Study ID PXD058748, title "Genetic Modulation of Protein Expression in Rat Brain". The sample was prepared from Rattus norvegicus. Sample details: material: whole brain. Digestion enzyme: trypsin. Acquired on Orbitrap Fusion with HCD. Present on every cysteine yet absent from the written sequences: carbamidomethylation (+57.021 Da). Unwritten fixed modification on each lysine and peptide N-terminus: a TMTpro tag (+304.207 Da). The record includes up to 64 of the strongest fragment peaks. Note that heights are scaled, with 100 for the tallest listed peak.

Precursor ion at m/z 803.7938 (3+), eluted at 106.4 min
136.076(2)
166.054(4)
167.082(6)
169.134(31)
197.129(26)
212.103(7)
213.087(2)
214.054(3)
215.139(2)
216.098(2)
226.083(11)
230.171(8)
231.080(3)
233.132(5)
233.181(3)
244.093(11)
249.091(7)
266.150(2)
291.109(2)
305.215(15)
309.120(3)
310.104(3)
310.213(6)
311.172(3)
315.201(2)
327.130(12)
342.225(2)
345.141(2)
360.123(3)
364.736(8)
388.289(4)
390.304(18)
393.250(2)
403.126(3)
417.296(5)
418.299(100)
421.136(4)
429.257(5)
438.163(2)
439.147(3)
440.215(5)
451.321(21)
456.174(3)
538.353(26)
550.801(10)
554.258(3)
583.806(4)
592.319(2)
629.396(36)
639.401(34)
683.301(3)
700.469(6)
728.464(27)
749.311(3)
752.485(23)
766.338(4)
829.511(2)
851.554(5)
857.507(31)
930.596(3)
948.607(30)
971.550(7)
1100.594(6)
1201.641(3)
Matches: {"IPNVENETM(+15.99)IPVLTSK": 0.99}
PTMs: oxidation on M9; Mass error: +4.7 ppm; Explained intensity: 83%; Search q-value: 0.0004; Source protein: Calcium-transporting ATPase type 2C member 1 (Atp2c1, Q64566); Protein's organism: Rattus norvegicus
Fragment annotation: 169.134 internal-PV-CO, 197.129 internal-PV, 212.103 internal-PN, 215.139 internal-LT, 216.098 internal-EN-CO, 226.083 internal-EN-H2O, 231.080 internal-TM(+15.99)-H2O, 244.093 internal-EN, 249.091 internal-TM(+15.99), 305.215 intact tag, 310.213 internal-IPV, 311.172 internal-PNV, 327.130 internal-NET-H2O, 345.141 internal-NET, 390.304 a1+, 418.299 b1+, 440.215 internal-PNVE, 451.321 y1+, 538.353 y2+, 554.258 internal-PNVEN, 629.396 b3+, 639.401 y3+, 683.301 internal-PNVENE, 700.469 a4+, 728.464 b4+, 752.485 y4+, 829.511 a5+, 851.554 y5+, 857.507 b5+, 930.596 y6-H2O+, 948.607 y6+, 971.550 b6+, 1100.594 b7+, 1201.641 b8+